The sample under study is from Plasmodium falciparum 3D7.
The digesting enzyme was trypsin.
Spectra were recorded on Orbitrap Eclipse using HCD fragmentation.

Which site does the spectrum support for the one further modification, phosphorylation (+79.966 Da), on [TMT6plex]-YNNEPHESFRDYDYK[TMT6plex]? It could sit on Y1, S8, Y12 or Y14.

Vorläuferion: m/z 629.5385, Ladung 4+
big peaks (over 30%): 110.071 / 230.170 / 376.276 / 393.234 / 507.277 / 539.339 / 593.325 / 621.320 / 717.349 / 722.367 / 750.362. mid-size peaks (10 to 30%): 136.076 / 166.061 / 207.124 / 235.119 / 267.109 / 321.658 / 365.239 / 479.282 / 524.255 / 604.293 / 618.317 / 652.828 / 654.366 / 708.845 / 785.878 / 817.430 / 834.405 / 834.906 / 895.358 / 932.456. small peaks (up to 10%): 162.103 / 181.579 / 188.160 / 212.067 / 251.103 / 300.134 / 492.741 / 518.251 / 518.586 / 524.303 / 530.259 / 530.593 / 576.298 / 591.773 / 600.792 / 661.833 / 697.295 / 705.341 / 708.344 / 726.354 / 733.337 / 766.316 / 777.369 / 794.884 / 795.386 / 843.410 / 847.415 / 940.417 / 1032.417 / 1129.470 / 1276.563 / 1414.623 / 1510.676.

The assignment to S8 agrees with y(7)²⁺ at 618.317, y(4) at 817.430 and y(5) at 932.456, while the assignment to Y12 does not. The signal assigned to y(2) at 539.339, y(3) at 654.366 and y(4) at 817.430 is compatible with S8 and not with Y14. What is seen for b(2) at 507.277, b(3) at 621.320 and b(4) at 750.362 fits S8 and does not fit Y1. Position of the modification: S8. Written out: [TMT6plex]-YNNEPHES[Phospho]FRDYDYK[TMT6plex].

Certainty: very high
Annotation: 376.28 is y(1) +K[TMT6plex] | 539.34 is y(2) +Y | 654.37 is y(3) +D | 817.43 is y(4) +Y | 932.46 is y(5) +D | 618.32 is y(7)²⁺ +FR | 393.23 is b(1) +[TMT6plex]-Y | 507.28 is b(2) +N | 621.32 is b(3) +N | 750.36 is b(4) +E | 847.42 is b(5) +P | 492.74 is b(6)²⁺ +H | 652.83 is y(8)-H3PO4²⁺ | 717.35 is y(9)-H3PO4²⁺ | 785.88 is y(10)-H3PO4²⁺ | 834.41 is y(11)-H3PO4²⁺ | 604.29 is b(3)-NH3 | 733.34 is b(4)-NH3 | 591.77 is b(8)-H3PO4²⁺ | 365.24 is a(1) | 479.28 is a(2) | 593.33 is a(3) | 722.37 is a(4) | 207.12 is int(PH-CO) | 235.12 is int(PH) | 267.11 is int(HE) | 110.07 is H immonium | 136.08 is Y immonium | 230.17 is cleaved tag | 834.91 is y(11)-H3PO4²⁺ iso1